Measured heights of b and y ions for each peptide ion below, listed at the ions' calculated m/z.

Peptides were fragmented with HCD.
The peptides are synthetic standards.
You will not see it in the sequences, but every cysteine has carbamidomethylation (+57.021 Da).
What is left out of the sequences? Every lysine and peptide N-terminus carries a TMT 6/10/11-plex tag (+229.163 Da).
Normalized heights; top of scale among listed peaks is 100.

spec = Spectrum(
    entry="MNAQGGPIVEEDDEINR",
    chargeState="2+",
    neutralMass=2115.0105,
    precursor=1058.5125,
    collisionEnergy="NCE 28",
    MZ=np.array([175.119, 289.162, 361.211, 402.246, 475.254, 531.289, 546.291, 646.315, 674.349, 731.371, 761.342, 788.392, 890.385, 998.529, 1019.428, 1097.598, 1118.496, 1226.640, 1328.633, 1355.683, 1385.654, 1442.676, 1470.710, 1570.734, 1585.737, 1641.771, 1755.814]),
    int=np.array([20, 8, 37, 21, 26, 95, 33, 100, 65, 28, 30, 33, 23, 37, 29, 38, 15, 25, 30, 20, 20, 38, 50, 11, 24, 11, 16]),
    label=["y1", "y2", "b1", "y3", "b2", "y4", "b3", "y5", "b4", "b5", "y6", "b6", "y7", "b8", "y8", "b9", "y9", "b10", "y11", "b11", "y12", "y13", "b12", "y14", "b13", "y15", "y16"]
)

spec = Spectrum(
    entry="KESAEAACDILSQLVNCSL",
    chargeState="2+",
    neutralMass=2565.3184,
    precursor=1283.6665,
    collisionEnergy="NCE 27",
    MZ=np.array([379.165, 493.208, 587.428, 592.276, 705.360, 710.861, 716.471, 767.403, 803.503, 823.945, 833.419, 867.461, 874.540, 920.451, 931.490, 988.032, 1003.582, 1033.535, 1037.566, 1074.620, 1094.588, 1145.657, 1146.619, 1174.603, 1218.119, 1261.646, 1305.687, 1420.714, 1533.798, 1646.882, 1733.914, 1861.973, 1975.057]),
    int=np.array([10, 21, 5, 11, 14, 12, 6, 15, 2, 23, 9, 13, 4, 13, 47, 100, 11, 7, 99, 7, 40, 9, 7, 33, 19, 2, 4, 14, 10, 10, 2, 2, 2]),
    label=["y3", "y4", "b1", "y5", "y6", "b9^2+", "b2", "b10^2+", "b3", "b11^2+", "y7", "b12^2+", "b4", "y8", "b13^2+", "b14^2+", "b5", "y9", "b15^2+", "b6", "b16^2+", "b7", "y10", "b17^2+", "b18^2+", "y11", "b8", "b9", "b10", "b11", "b12", "b13", "b14"]
)

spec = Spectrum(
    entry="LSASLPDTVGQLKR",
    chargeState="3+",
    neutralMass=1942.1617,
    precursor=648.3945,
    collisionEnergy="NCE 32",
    MZ=np.array([175.119, 323.234, 343.254, 387.263, 415.774, 430.286, 465.308, 501.323, 515.832, 573.346, 588.355, 621.872, 678.414, 701.440, 721.930, 757.449, 800.965, 830.541, 885.032, 913.519, 929.609, 1014.567, 1030.657, 1113.635, 1242.737]),
    int=np.array([11, 1, 16, 1, 2, 6, 3, 6, 100, 1, 15, 19, 5, 29, 8, 9, 35, 6, 12, 29, 1, 4, 2, 2, 9]),
    label=["y1", "y3^2+", "b1", "y4^2+", "y5^2+", "b2", "y6^2+", "b3", "y7^2+", "y8^2+", "b4", "y9^2+", "y10^2+", "b5", "y11^2+", "y12^2+", "y13^2+", "y5", "b13^2+", "b7", "y6", "b8", "y7", "b9", "y9"]
)

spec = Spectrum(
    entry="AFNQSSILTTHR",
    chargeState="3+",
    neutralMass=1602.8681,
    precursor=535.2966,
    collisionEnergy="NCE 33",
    MZ=np.array([175.119, 207.116, 257.640, 301.207, 312.178, 314.182, 370.724, 413.226, 414.240, 448.276, 457.756, 514.273, 562.319, 627.357, 690.377, 740.441, 777.409, 827.473, 864.441, 914.505, 977.525]),
    int=np.array([30, 1, 5, 20, 9, 13, 4, 20, 7, 35, 4, 75, 53, 100, 25, 28, 8, 35, 28, 17, 10]),
    label=["y1", "y3^2+", "y4^2+", "b1", "y2", "y5^2+", "y6^2+", "y3", "y7^2+", "b2", "y8^2+", "y4", "b3", "y5", "b4", "y6", "b5", "y7", "b6", "y8", "b7"]
)

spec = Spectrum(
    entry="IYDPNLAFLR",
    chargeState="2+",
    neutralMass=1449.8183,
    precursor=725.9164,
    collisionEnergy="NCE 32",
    MZ=np.array([175.119, 288.203, 343.254, 506.318, 619.393, 621.345, 718.397, 830.488, 945.524, 1016.561, 1108.579, 1163.630, 1276.714]),
    int=np.array([12, 1, 12, 5, 1, 71, 2, 100, 7, 8, 12, 6, 4]),
    label=["y1", "y2", "b1", "b2", "y5", "b3", "b4", "y7", "b6", "b7", "y9", "b8", "b9"]
)